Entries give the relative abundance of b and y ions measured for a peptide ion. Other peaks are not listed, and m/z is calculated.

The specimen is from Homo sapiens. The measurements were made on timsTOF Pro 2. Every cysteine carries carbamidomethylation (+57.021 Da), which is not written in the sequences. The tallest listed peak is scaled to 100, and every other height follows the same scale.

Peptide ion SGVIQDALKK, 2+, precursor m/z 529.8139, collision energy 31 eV
244.129/81 b3;357.213/50 b4;459.329/50 y4;485.272/21 b5;574.356/49 y5;
702.414/100 y6;815.499/65 y7;914.567/47 y8;971.588/18 y9

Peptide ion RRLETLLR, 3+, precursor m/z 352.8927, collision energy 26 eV
278.172/60 b4++;288.203/94 y2;316.192/87 y5++;328.696/68 b5++;385.238/59 b6++;
401.287/60 y3;426.294/87 b3;450.785/60 y7++;502.335/100 y4;555.336/14 b4;
631.377/14 y5;656.384/38 b5;744.461/58 y6

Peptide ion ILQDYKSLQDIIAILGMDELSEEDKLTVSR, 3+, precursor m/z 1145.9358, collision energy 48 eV
633.324/32 b5;638.841/13 y11++;703.362/88 y12++;703.446/16 y6;715.898/69 b12++;
751.417/100 b13++;1294.678/33 y23++;1317.705/29 b11;1402.241/48 y25++;1430.789/13 b12;
1501.826/61 b13;1541.287/45 y27++